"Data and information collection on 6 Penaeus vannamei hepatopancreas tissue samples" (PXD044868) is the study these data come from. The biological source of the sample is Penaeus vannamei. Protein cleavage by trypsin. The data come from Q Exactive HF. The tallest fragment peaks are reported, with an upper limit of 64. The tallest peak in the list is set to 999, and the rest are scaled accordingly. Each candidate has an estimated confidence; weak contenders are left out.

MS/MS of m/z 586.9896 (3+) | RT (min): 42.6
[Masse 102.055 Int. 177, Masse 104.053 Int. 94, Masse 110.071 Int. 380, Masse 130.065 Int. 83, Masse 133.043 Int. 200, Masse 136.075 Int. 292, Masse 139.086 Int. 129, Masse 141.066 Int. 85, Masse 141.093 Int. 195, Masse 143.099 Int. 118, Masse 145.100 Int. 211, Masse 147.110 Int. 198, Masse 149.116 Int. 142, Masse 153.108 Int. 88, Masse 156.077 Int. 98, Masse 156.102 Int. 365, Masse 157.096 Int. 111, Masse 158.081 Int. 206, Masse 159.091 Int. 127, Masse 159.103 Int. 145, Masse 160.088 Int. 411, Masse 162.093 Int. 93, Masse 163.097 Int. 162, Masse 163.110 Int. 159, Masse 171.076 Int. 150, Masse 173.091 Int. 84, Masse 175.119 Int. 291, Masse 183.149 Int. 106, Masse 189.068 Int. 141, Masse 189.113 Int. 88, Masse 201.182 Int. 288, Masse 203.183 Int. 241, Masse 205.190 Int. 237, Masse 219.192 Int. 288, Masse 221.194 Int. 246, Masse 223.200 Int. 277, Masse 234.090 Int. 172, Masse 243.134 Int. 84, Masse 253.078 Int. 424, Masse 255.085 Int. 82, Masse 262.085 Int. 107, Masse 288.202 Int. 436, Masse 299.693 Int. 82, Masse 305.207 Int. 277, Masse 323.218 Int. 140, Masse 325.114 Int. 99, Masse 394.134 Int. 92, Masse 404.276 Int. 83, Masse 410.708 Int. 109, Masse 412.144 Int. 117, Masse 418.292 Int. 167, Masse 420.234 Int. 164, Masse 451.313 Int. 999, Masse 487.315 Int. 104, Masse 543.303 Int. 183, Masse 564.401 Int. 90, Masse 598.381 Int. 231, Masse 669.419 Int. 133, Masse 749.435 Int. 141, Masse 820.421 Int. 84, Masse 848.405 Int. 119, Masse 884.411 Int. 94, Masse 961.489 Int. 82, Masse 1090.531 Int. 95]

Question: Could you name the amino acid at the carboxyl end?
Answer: Lysine (K)

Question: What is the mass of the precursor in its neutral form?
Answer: 1757.947 Da, obtained as 3 × (m/z − 1.00728).

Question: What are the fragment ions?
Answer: 102.055 E immonium | 133.043 a1 | 136.075 Y immonium | 234.090 a2 | 262.085 b2 | 299.693 y2++ | 451.313 y1 | 598.381 y2 | 669.419 y3 | 749.435 y10++ | 848.405 b7 | 961.489 b8 | 1090.531 b9

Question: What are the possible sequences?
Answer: C(+57.02)TGYRPILEAFK(+304.21)
Assignment confidence: high

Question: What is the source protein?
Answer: Xanthine dehydrogenase (C7M84_013571, A0A3R7NW33), residues 163 to 174 (other genes whose proteins hold it: 1).

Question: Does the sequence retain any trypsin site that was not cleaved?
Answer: Zero missed sites.